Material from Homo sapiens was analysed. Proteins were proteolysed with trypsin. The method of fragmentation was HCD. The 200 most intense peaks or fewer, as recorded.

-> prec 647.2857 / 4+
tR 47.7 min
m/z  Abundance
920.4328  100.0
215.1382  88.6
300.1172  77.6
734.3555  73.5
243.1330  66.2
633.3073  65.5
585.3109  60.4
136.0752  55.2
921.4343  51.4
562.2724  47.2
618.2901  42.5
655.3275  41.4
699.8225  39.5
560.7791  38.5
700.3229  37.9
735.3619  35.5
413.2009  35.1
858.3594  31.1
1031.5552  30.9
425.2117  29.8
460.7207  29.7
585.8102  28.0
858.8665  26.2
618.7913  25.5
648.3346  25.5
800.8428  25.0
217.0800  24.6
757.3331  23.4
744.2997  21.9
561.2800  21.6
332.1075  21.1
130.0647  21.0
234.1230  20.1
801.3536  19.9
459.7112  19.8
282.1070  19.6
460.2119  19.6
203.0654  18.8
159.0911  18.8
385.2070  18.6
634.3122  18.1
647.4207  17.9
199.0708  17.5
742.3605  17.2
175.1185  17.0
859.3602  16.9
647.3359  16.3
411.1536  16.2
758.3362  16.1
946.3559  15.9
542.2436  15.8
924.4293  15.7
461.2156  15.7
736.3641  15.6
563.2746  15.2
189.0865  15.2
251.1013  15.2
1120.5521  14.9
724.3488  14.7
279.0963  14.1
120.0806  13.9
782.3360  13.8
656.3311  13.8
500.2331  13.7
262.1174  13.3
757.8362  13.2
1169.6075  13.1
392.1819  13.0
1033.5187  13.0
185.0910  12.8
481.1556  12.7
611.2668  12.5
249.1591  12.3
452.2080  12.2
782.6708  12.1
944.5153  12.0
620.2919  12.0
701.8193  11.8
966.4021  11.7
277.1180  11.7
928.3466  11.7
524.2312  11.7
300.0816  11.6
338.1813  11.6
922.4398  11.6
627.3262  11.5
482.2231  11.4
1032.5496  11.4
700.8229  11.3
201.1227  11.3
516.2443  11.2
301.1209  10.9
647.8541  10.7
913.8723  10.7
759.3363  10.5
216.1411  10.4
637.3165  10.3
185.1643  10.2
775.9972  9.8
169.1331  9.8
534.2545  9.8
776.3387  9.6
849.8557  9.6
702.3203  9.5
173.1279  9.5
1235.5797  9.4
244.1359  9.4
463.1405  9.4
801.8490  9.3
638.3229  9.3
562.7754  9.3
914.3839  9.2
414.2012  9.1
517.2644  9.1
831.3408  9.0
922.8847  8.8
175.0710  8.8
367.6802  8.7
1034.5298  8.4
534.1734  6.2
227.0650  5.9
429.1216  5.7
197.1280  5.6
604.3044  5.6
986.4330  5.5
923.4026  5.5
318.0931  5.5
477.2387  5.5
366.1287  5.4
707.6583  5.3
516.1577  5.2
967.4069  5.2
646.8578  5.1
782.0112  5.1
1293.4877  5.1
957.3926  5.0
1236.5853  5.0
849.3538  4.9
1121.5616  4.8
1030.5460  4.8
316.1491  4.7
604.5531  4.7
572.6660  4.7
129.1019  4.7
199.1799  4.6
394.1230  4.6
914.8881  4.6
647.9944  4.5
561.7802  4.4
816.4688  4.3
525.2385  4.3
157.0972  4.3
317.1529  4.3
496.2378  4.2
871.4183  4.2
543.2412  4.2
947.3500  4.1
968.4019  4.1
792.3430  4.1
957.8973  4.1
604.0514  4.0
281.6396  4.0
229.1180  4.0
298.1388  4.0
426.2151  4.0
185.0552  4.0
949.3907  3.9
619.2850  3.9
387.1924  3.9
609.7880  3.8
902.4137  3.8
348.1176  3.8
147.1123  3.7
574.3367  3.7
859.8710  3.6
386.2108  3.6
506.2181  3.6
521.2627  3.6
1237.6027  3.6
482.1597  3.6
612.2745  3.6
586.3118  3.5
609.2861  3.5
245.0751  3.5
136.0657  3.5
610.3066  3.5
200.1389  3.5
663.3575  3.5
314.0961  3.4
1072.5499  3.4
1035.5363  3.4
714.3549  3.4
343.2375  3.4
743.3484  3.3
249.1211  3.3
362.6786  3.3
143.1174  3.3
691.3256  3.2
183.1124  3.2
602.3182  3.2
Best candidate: LEPSDLSEDSDYDSIWTAHSYR
Confidence in the match: very strong
Backbone bonds with an ion: 18 of 21
From protein: Rho guanine nucleotide exchange factor 7 (ARHGEF7, Q14155)
Position in protein: 765-786
Taxon: Homo sapiens
Measured neutral mass: 2585.114 Da
Fragment annotation:
920.4328,y7
215.1382,a2
300.1172,int PSD
734.3555,y6
243.1330,b2
633.3073,y5
136.0752,Imm-Y
921.4343,y7 13C
562.2724,y4
618.2901,y10(2+)
655.3275,b6
699.8225,y11(2+)
560.7791,y9(2+)
700.3229,y11(2+) 13C
735.3619,y6 13C
413.2009,int PSDL
858.3594,y14(2+)
425.2117,y3
460.7207,y7(2+)
858.8665,y14(2+) 13C
618.7913,y10(2+) 13C
800.8428,y13(2+)
217.0800,int SE
757.3331,y12(2+)
561.2800,y9(2+) 13C
332.1075,int SED
282.1070,int PSD-H2O
203.0654,int SD
159.0911,Imm-W
634.3122,y5 13C
199.0708,int SE-H2O
742.3605,b7
175.1185,y1
758.3362,y12(2+) 13C2
542.2436,b5
736.3641,y6 13C2
563.2746,y4 13C
189.0865,int SE-CO
251.1013,int SY
1120.5521,y9
724.3488,b7-H2O
279.0963,int DY
656.3311,b6 13C
500.2331,int PSDLS
757.8362,y12(2+) 13C
1033.5187,y8
185.0910,int PS
481.1556,int DSDY
452.2080,y7-NH3(2+)
966.4021,y16(2+)
524.2312,b5-H2O
300.0816,int DSD-H2O
338.1813,y2
922.4398,y7 13C2
700.8229,y11(2+) 13C2
201.1227,int LS
301.1209,int PSD 13C
913.8723,y15-H2O(2+)
216.1411,a2 13C
637.3165,b6-H2O
849.8557,y14-NH3(2+)
173.1279,int LS-CO
1235.5797,y10
244.1359,b2 13C
414.2012,int PSDL 13C
517.2644,y8(2+)
922.8847,y15(2+)
175.0710,int SD-CO
367.6802,y6(2+)
1034.5298,y8 13C
227.0650,int ED-H2O
986.4330,b9
318.0931,int DSD
366.1287,int SDY
782.0112,y20(3+)
957.3926,y16-H2O(2+)
1236.5853,y10 13C
849.3538,y14-H2O(2+)
1121.5616,y9 13C
316.1491,int SDL
394.1230,int DYD
561.7802,y9(2+) 13C2
525.2385,b5-H2O 13C
157.0972,int PS-CO
792.3430,y13-NH3(2+)
957.8973,y16-H2O(2+) 13C
281.6396,y4(2+)
229.1180,int DL
298.1388,int SDL-H2O
426.2151,y3 13C
185.0552,int SD-H2O
609.7880,y10-H2O(2+) 13C
902.4137,y7-H2O
348.1176,int SDY-H2O
482.1597,int DSDY 13C
609.2861,y10-H2O(2+)
245.0751,int ED
314.0961,int SED-H2O
1035.5363,y8 13C2
183.1124,int LS-H2O